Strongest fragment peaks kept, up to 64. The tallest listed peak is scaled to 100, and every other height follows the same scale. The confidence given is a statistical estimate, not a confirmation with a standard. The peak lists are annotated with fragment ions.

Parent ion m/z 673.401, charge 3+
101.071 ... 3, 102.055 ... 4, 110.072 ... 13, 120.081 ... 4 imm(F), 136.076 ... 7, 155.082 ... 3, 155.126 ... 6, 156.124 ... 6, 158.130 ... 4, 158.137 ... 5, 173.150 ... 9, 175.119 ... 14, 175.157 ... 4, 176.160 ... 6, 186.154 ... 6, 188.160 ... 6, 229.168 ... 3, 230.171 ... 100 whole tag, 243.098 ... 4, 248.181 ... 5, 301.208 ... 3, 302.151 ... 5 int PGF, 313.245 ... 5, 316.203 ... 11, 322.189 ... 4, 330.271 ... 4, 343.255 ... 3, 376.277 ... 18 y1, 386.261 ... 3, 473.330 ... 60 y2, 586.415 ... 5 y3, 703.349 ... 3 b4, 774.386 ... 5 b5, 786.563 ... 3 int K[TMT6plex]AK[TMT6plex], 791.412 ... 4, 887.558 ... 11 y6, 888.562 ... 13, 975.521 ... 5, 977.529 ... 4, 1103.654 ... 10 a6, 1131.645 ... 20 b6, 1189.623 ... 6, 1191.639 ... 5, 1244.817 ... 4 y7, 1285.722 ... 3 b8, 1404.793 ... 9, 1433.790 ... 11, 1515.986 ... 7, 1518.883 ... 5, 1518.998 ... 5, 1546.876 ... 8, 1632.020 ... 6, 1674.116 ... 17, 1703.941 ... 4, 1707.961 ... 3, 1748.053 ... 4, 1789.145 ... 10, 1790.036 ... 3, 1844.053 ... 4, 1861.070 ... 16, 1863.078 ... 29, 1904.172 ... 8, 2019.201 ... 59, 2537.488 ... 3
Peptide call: DDDK[TMT6plex]AK[TMT6plex]PGFLPK[TMT6plex]
Confidence: confident, 99%
Explained intensity: 39% | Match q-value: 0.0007 | From protein: Protein PRRC2C (PRRC2C, Q9Y520) | Position in protein: 1325-1336 | Neutral mass: 2017.181 Da | Residues whose order the peaks leave open: D1-K4, P7-G8

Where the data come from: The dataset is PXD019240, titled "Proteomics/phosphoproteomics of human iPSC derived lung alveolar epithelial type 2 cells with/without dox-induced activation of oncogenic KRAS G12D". Sampled organism(s): Homo sapiens. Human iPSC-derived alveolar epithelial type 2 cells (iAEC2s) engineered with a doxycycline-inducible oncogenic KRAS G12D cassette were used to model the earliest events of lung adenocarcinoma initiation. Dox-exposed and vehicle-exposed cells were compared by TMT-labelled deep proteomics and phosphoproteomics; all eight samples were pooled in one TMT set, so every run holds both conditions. Sample details: strain: iPSC line with NKX2-1 GFP and SFTPC tdTomato reporters; material: iPSC-derived alveolar epithelial type 2 cells; genotype: doxycycline-inducible KRAS G12D in AAVS1; extract: whole proteome; tmt mix: doxycycline vs vehicle. Digestion enzyme: trypsin. Acquired on Q Exactive HF-X. Peaks come from MaxQuant's processed lists, in which most multiply charged fragments are given as 1+.